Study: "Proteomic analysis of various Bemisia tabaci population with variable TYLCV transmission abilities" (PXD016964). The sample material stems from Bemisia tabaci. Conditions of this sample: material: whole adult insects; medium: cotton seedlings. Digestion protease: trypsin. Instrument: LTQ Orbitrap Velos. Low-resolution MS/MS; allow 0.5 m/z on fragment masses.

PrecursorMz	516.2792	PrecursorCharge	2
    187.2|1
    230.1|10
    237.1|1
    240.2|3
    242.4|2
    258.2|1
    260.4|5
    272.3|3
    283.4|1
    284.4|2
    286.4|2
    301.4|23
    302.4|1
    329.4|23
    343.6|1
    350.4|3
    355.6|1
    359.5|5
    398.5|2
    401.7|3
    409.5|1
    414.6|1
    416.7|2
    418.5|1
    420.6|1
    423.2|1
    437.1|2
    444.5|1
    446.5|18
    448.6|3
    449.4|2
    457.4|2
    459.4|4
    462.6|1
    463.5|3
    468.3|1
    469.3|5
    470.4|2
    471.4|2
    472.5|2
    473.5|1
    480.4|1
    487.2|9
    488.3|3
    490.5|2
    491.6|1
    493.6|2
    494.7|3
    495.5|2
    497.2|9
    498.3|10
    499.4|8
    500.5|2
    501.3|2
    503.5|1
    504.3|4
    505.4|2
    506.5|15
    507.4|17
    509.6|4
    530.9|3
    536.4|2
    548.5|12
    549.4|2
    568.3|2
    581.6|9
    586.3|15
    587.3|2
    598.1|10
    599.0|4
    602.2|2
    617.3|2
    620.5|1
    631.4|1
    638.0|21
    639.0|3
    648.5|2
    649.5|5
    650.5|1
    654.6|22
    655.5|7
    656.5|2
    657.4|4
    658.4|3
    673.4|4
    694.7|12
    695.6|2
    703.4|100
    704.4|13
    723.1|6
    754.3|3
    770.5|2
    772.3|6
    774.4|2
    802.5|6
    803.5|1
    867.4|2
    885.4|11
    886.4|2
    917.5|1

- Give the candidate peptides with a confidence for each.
    GGDVWASVLK, 99%

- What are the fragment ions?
  b3 at 230.1, y2 at 260.4, y4 at 446.5, a5 at 487.2, b5-18 at 497.2, prec-18^2 at 507.4, b6-18 at 568.3, b6 at 586.3, b6 13C at 587.3, b7 at 673.4, y6 at 703.4, y6 13C at 704.4, b8-18 at 754.3, b8 at 772.3, y7 at 802.5, y7 13C at 803.5, b9-18 at 867.4, b9 at 885.4, b9 13C at 886.4

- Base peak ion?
  m/z 703.4 corresponds to y6, i.e. the last 6 residues (WASVLK), charge 1+.

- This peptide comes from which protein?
  Ig-like domain-containing protein (BEMITA_LOCUS3195, A0A9P0A3Z6), residues 245 to 254.